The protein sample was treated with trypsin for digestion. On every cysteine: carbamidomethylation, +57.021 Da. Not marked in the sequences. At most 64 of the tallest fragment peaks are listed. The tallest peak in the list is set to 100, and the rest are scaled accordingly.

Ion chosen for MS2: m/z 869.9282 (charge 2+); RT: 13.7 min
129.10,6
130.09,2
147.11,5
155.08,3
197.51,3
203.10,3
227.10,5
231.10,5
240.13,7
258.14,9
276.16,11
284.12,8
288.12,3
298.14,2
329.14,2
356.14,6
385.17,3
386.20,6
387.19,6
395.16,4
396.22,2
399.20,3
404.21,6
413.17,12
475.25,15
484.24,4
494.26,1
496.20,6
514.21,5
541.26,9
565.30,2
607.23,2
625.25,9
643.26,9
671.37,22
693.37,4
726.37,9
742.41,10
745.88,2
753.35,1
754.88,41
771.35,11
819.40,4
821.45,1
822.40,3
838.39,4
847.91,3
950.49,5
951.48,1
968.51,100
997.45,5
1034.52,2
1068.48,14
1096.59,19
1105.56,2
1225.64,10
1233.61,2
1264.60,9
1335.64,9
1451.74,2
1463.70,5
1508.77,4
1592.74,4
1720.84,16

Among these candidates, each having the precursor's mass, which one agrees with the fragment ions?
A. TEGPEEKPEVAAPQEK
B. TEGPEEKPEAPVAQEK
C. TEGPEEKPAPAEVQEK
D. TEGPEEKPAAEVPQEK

Option B.

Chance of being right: 0.99
Labelled peaks:
| m/z | ion |
|---|---|
| 968.51 | y9 |
| 754.88 | y14^2+ |
| 671.37 | y6 |
| 1096.59 | y10 |
| 475.25 | y4 |
| 1068.48 | b10 |
| 413.17 | int EGPE |
| 771.35 | b7 |
| 276.16 | y2 |
| 1225.64 | y11 |
| 742.41 | y7 |
| 1335.64 | b13 |
| 726.37 | y13^2+ |
| 258.14 | y2-H2O |
| 625.25 | b6-H2O |
| 643.26 | b6 |
| 1264.60 | b12 |
| 284.12 | int EGP |
| 129.10 | y1-H2O |
| 387.19 | y3-NH3 |
| 404.21 | y3 |
| 496.20 | b5-H2O |
| 356.14 | int PEE |
| 386.20 | y3-H2O |
| 147.11 | y1 |
| 1463.70 | b14 |
| 514.21 | b5 |
| 227.10 | int PE |
| 231.10 | b2 |
| 997.45 | b9 |
| 950.49 | y9-H2O |
| 484.24 | int PEEK |
| 1508.77 | y14 |
| 1592.74 | b15 |
| 819.40 | y15^2+ |
| 203.10 | a2 |
| 155.08 | int GP |
| 288.12 | b3 |
| 385.17 | b4 |
| 565.30 | int PEAPVA |
| 329.14 | int AQE |
| 298.14 | int PEA |
| 745.88 | y14-H2O^2+ |
| 130.09 | y1-NH3 |
| 396.22 | int PVAQ |
| 1451.74 | y13 |
| 753.35 | b7-H2O |
| 951.48 | y9-NH3 |
| 494.26 | int PEAPV |